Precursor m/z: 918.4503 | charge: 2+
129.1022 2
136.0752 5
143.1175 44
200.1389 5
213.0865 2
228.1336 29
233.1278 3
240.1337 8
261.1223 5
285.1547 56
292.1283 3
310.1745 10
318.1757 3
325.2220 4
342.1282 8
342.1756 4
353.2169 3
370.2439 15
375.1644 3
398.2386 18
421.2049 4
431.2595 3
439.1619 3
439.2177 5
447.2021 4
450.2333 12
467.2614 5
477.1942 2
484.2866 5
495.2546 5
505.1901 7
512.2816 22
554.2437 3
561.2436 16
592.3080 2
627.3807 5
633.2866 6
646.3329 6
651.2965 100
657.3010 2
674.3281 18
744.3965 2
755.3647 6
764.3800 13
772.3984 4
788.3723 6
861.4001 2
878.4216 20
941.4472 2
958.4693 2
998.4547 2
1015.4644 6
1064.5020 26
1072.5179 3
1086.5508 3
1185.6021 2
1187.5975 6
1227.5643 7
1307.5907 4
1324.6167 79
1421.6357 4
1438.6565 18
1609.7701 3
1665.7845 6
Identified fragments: y1-18 129.1022, Imm-Y 136.0752, a1 143.1175, a2 200.1389, PD internal 213.0865, b2 228.1336, PY-28 internal 233.1278, PY internal 261.1223, b3 285.1547, y2 310.1745, PDE internal 342.1282, GGLN internal 342.1756, a4 370.2439, NPY internal 375.1644, b4 398.2386, y3-18 421.2049, y3 439.2177, PYW internal 447.2021, a5 484.2866, b5-17 495.2546, PDEY internal 505.1901, b5 512.2816, y4 554.2437, NPYW internal 561.2436, b6-17 592.3080, y5-18 633.2866, y5 651.2965, PYWNI internal 674.3281, a7 744.3965, b7-17 755.3647, y6 764.3800, b7 772.3984, y7-17 861.4001, y7 878.4216, b8-17 941.4472, b8 958.4693, y8 1064.5020, b9 1072.5179, b10 1185.6021, y9 1227.5643, y10-17 1307.5907, y10 1324.6167, y11-17 1421.6357, y11 1438.6565, y14 1665.7845
Assignment: (cam)-LGGLNPYWNIPDEYK
Match confidence: fair
Measured neutral mass: 1834.886 Da

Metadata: The sample under study is from Flavobacterium johnsoniae. Proteins were subjected to digestion with trypsin. Run on Q Exactive Plus. Fragments with a clear isotope pattern were recalculated as singly charged ions.